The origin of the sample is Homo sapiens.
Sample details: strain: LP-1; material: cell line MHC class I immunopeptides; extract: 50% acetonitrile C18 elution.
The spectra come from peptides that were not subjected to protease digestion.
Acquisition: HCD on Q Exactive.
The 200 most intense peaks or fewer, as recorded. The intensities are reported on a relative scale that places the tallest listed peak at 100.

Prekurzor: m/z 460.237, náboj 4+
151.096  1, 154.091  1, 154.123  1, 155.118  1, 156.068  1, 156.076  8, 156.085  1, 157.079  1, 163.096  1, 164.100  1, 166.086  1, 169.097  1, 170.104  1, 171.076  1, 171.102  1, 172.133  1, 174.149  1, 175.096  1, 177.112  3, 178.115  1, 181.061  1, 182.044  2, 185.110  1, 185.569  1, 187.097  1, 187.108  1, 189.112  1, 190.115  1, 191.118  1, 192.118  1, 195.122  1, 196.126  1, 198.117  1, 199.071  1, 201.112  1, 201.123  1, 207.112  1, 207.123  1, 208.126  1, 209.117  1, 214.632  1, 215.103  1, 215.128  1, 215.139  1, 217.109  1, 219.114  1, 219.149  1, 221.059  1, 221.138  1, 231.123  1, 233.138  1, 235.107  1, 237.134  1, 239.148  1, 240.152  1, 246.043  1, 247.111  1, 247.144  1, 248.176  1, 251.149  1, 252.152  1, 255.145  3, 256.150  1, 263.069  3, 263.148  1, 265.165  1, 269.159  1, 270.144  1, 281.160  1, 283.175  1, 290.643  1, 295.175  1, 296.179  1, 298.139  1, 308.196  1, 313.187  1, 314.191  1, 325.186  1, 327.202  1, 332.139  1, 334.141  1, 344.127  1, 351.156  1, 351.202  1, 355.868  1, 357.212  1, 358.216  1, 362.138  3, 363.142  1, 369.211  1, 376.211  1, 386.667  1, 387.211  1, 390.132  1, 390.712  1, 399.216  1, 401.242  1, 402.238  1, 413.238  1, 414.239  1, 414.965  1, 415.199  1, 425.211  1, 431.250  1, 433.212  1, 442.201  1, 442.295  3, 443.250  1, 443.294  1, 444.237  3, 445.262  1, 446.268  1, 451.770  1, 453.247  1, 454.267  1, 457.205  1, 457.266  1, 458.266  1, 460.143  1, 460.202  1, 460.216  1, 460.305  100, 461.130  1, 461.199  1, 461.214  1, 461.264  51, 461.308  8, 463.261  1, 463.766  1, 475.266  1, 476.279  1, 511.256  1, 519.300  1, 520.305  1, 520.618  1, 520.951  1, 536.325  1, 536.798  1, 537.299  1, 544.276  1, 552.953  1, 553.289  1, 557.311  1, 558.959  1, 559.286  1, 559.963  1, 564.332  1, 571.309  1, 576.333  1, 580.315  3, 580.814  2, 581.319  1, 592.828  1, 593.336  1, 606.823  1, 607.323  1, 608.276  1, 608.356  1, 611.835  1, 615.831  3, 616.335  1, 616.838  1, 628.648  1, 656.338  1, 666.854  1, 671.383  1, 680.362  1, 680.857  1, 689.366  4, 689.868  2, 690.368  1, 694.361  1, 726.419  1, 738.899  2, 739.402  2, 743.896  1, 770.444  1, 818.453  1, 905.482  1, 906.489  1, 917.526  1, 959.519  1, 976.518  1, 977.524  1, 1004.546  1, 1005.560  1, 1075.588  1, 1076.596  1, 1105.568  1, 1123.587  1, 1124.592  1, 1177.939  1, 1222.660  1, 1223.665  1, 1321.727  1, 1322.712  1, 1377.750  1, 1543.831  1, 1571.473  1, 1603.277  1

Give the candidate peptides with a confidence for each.
VDM[Oxidation]VFASFIRKASDVH (very strong)

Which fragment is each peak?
{"156.076": "y1", "157.079": "y1 isotope", "187.108": "a2", "215.103": "b2", "237.134": "y2-H2O", "255.145": "y2", "256.150": "y2 isotope", "298.139": "b3-CH4SO", "334.141": "a3", "344.127": "b3-H2O", "362.138": "b3", "363.142": "b3 isotope", "387.211": "y10(3+)", "444.237": "p-CH4SO(4+)", "457.205": "y4", "463.261": "y8(2+)", "463.766": "y8(2+) isotope", "536.798": "y9(2+)", "537.299": "y9(2+) isotope", "544.276": "b5-CH4SO", "571.309": "y10-H2O(2+)", "580.315": "y10(2+)", "580.814": "y10(2+) isotope", "581.319": "y10(2+) 2nd isotope", "606.823": "y11-H2O(2+)", "607.323": "y11-H2O(2+) isotope", "608.276": "b5", "615.831": "y11(2+)", "616.335": "y11(2+) isotope", "616.838": "y11(2+) 2nd isotope", "656.338": "y6", "680.362": "y12-H2O(2+)", "689.366": "y12(2+)", "689.868": "y12(2+) isotope", "690.368": "y12(2+) 2nd isotope", "738.899": "y13(2+)", "739.402": "y13(2+) isotope"}